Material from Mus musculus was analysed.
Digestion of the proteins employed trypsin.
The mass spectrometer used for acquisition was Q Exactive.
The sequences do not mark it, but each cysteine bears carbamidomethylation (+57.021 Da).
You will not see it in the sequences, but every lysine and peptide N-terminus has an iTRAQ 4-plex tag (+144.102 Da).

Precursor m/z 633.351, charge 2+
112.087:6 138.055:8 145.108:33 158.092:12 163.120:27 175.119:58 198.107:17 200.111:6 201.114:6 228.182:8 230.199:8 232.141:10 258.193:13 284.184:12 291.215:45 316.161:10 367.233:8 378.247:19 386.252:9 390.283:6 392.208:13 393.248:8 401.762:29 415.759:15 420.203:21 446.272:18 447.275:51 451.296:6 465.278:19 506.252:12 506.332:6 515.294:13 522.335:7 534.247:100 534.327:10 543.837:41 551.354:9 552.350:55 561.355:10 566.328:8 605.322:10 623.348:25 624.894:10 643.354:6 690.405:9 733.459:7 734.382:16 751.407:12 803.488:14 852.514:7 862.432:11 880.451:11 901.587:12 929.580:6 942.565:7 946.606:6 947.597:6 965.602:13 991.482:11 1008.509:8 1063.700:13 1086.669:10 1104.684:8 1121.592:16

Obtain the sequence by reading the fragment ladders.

Neutral mass 1264.687 Da (precursor m/z 633.351, 2+).

y ladder, read from the C-terminal end, beginning with water plus a proton (19.018):
y1 291.215: +272.197 = K(+144.10)
y2 378.247: +87.032 = S
y3 465.278: +87.031 = S
y4 566.328: +101.050 = T
y5 623.348: +57.020 = G
y6 751.407: +128.059 = Q
y7 880.451: +129.044 = E
y8 1008.509: +128.058 = Q
From the final y ion to the whole peptide (MH+): 257.19 = L/I with the terminal +144.10

b ladder (N-terminus first), start = proton (1.007):
b1 258.193: +257.186 = L/I with the terminal +144.10
b2 386.252: +128.059 = Q
b3 515.294: +129.042 = E
b4 643.354: +128.060 = Q

The matching sequence is LQEQGTSSK, which has a calculated mass of 1264.687 Da. These steps cannot tell L from I.

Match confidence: confident
Annotated peaks:
291.215  y1
145.108  whole tag
623.348  y5
378.247  y2
465.278  y3
734.382  y6-NH3
515.294  b3
258.193  b1
751.407  y6
862.432  y7-H2O
880.451  y7
991.482  y8-NH3
386.252  b2
230.199  a1
566.328  y4
1008.509  y8
643.354  b4